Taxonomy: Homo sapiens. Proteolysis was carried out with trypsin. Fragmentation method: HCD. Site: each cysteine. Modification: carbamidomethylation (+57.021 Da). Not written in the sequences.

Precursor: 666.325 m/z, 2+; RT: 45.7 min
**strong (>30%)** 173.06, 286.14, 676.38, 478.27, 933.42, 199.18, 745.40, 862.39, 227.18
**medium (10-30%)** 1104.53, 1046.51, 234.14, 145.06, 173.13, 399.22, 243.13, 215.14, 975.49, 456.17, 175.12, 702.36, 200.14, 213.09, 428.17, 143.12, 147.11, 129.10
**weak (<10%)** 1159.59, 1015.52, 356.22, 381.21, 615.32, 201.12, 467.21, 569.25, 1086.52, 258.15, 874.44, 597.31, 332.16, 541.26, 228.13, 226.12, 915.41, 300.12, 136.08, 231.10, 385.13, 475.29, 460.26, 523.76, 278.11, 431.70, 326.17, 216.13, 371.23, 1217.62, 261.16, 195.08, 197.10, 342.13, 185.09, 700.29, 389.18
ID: [Carbamyl]-ELLACSHPFSK
Assignment confidence: 99%
Mods: carbamylation on the N-terminus
Chemical formula: C58H90N16O18S
From protein: Beta-adrenergic receptor kinase 1 (GRK2, P25098)
Residues: 116-126
Protein's organism: Homo sapiens
Annotated peaks: y1-H2O = 129.10 | a1 = 145.06 | y1 = 147.11 | b1 = 173.06 | int LL-CO = 199.18 | y2-H2O = 216.13 | int LL = 227.18 | y2 = 234.14 | a2 = 258.15 | b2 = 286.14 | int PFS = 332.16 | a3 = 371.23 | y3 = 381.21 | int CSH = 385.13 | b3 = 399.22 | y7++ = 431.70 | int ACSH = 456.17 | y4-H2O = 460.26 | y8++ = 467.21 | y4 = 478.27 | y9++ = 523.76 | y5-H2O = 597.31 | y5 = 615.32 | y6 = 702.36 | y7 = 862.39 | y8-H2O = 915.41 | y8 = 933.42 | y9 = 1046.51 | y10 = 1159.59